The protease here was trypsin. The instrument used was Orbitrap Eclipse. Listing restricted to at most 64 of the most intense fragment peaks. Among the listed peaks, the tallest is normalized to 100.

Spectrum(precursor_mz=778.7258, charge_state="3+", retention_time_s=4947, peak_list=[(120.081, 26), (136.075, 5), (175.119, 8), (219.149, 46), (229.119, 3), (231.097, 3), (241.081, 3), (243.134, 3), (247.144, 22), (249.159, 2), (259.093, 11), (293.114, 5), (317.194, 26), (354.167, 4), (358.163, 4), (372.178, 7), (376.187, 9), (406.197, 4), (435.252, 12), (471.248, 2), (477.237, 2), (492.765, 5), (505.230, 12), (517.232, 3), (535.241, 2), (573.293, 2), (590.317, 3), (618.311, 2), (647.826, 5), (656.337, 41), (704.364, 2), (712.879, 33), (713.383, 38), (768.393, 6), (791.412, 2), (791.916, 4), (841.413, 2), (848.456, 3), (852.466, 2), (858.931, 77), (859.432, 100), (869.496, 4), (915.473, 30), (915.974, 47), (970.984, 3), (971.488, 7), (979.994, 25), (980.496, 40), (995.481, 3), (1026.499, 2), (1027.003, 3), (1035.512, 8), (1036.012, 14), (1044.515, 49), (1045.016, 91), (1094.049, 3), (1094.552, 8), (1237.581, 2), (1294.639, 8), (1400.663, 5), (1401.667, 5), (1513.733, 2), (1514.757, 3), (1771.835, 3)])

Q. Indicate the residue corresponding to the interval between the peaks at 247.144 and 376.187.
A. Subtraction gives 129.043, which matches the residue mass of glutamate (E) (129.043).

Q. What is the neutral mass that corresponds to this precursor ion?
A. First m/z − 1.00728, then × 3: 2333.156 Da.

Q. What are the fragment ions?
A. y1 = 175.119, y3 = 317.194, y8 = 869.496, y8²⁺ = 435.252, y9²⁺ = 492.765, y12²⁺ = 656.337, y13²⁺ = 712.879, y15²⁺ = 858.931, y16²⁺ = 915.473, y17²⁺ = 979.994, y18²⁺ = 1044.515, y19²⁺ = 1094.049, b2 = 247.144, b3 = 376.187, b4 = 505.230, b5 = 618.311, b18²⁺ = 1045.016, y8-NH3 = 852.466, y12-NH3 = 1294.639, y12-NH3²⁺ = 647.826, y13-NH3²⁺ = 704.364, y14-H2O²⁺ = 768.393, y17-H2O²⁺ = 970.984, y17-NH3²⁺ = 971.488, y18-H2O²⁺ = 1035.512, b18-H2O²⁺ = 1036.012, a2 = 219.149, a4 = 477.237, a5 = 590.317, internal VE = 229.119, internal TE = 231.097, internal EE-H2O = 241.081, internal EL = 243.134, internal EE = 259.093, internal YE = 293.114, internal EEL-H2O = 354.167, internal VEE = 358.163, internal EEL = 372.178, internal ELY = 406.197, internal VEEL = 471.248, internal EELY = 535.241, Imm-F = 120.081, Imm-Y = 136.075, y13²⁺+i = 713.383, y15²⁺+i = 859.432, y16²⁺+i = 915.974, y17²⁺+i = 980.496, y19²⁺+i = 1094.552

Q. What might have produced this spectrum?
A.
* FVEELYELPTEDRPLADAAR | 0.99

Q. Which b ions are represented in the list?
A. b2, b3, b4, b5 and b18.